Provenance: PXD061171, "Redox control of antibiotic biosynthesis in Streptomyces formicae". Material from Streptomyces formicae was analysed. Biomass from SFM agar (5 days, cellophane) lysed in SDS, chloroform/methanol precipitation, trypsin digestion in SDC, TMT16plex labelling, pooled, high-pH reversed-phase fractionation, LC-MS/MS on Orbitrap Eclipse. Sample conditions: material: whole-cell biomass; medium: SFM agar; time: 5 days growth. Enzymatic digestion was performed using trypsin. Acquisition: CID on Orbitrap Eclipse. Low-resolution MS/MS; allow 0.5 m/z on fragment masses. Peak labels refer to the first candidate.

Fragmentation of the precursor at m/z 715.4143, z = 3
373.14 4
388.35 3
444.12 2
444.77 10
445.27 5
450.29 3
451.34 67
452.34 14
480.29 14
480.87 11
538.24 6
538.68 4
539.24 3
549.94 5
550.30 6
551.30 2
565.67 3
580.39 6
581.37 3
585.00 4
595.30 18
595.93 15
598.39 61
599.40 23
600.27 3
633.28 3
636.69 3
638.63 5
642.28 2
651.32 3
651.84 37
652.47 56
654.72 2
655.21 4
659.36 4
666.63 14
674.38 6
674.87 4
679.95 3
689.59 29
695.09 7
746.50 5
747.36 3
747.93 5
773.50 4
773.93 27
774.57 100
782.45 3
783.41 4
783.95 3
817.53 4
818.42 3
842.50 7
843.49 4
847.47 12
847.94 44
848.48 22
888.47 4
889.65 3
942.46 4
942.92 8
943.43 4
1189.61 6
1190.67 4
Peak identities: 451.34 -> y1, 598.39 -> y2, 842.50 -> y4, 633.28 -> b3, 746.50 -> b4, 817.53 -> b5, 888.47 -> b6, 444.77 -> b6^2+, 480.29 -> b7^2+, 1189.61 -> b9, 595.30 -> b9^2+, 651.84 -> b10^2+, 773.93 -> b12^2+, 847.94 -> b13^2+, 580.39 -> y2-18, 452.34 -> y1 isotope, 599.40 -> y2 isotope, 747.36 -> b4 isotope, 818.42 -> b5 isotope, 843.49 -> y4 isotope, 889.65 -> b6 isotope, 1190.67 -> b9 isotope
First choice: [TMTpro]-NTLLAAADDLMLFK[TMTpro] [0.99]
Error: +0.1 ppm; Matched intensity: 48%; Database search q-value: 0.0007; Measured neutral mass: 2143.221 Da; Residues whose order the peaks leave open: N1-L3, M11-L12